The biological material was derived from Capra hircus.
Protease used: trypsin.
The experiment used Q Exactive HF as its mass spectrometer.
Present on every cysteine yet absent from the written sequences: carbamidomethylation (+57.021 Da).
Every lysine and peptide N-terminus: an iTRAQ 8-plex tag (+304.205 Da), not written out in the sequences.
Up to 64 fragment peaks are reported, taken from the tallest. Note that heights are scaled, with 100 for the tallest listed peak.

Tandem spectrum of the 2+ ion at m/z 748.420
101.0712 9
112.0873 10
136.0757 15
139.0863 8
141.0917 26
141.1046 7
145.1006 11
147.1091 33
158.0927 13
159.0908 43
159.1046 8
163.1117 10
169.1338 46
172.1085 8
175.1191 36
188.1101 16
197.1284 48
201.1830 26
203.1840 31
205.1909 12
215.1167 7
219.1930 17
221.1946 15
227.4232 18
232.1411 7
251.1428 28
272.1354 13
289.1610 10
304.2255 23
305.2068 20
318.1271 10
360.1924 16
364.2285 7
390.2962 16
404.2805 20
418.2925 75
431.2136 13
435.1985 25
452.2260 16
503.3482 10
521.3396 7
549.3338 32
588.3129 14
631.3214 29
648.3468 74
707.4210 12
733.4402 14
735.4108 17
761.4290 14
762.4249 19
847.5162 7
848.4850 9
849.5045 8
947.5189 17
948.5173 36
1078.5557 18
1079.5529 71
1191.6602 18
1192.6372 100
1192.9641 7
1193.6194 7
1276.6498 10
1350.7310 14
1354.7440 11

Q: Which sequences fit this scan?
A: LMWIPVYGGR (confidence 99%)

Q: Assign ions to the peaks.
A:
immonium R-NH3: 112.0873
immonium Y: 136.0757
y1-NH3: 158.0927
immonium W: 159.0908
y1: 175.1191
y2-NH3: 215.1167
y2: 232.1411
y3-NH3: 272.1354
y3: 289.1610
internal PVY: 360.1924
a1: 390.2962
b1: 418.2925
internal MWI: 431.2136
y4-NH3: 435.1985
y4: 452.2260
a2: 521.3396
b2: 549.3338
y6-NH3: 631.3214
y6: 648.3468
a3: 707.4210
b3: 735.4108
y7: 761.4290
b4: 848.4850
y8: 947.5189
y9: 1078.5557

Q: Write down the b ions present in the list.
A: b1, b2, b3 and b4.